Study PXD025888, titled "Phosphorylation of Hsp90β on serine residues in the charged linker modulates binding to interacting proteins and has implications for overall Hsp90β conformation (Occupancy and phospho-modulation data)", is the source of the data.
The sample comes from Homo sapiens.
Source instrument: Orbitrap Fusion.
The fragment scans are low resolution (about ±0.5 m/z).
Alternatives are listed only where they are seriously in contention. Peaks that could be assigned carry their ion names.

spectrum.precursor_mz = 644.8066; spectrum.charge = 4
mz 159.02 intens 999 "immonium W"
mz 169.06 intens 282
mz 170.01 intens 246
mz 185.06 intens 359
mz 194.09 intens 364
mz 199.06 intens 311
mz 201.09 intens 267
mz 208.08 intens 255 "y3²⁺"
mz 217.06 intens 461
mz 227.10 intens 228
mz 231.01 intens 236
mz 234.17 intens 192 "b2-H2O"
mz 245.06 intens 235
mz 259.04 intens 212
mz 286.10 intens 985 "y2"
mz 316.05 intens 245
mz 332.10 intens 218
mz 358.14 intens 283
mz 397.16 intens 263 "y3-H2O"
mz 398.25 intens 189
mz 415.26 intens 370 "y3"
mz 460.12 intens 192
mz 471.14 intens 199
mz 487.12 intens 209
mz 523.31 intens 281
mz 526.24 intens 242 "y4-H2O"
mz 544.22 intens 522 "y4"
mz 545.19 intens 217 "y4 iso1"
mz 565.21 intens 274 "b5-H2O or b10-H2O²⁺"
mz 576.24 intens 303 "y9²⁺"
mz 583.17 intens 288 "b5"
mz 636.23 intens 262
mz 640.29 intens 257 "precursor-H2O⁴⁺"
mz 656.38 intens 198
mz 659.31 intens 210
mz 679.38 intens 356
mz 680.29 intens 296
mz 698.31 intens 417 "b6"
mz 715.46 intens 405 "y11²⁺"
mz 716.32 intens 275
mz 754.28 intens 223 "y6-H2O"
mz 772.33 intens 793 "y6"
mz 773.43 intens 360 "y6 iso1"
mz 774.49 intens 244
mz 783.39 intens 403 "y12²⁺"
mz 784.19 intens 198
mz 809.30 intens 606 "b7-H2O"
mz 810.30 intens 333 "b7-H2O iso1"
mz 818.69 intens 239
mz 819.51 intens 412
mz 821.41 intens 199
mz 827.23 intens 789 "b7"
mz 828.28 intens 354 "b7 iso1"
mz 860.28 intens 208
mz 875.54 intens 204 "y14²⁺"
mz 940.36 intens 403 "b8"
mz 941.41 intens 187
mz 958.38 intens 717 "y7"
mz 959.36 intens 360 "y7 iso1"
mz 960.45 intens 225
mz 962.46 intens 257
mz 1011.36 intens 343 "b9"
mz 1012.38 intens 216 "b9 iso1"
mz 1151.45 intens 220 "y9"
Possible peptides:
- K[Label:13C(6)15N(2)]DDTDDEIAK[Label:13C(6)15N(2)]YDGK[Label:13C(6)15N(2)]WEVEEMK[Label:13C(6)15N(2)] | firm, 99%
Share of listed intensity explained: 58%
Protein: Calnexin (CANX, P27824)
Protein positions: 90-110
Order taken from the database: K1-D5, Y11-D12, G13-K14, E16-V17, M20-K21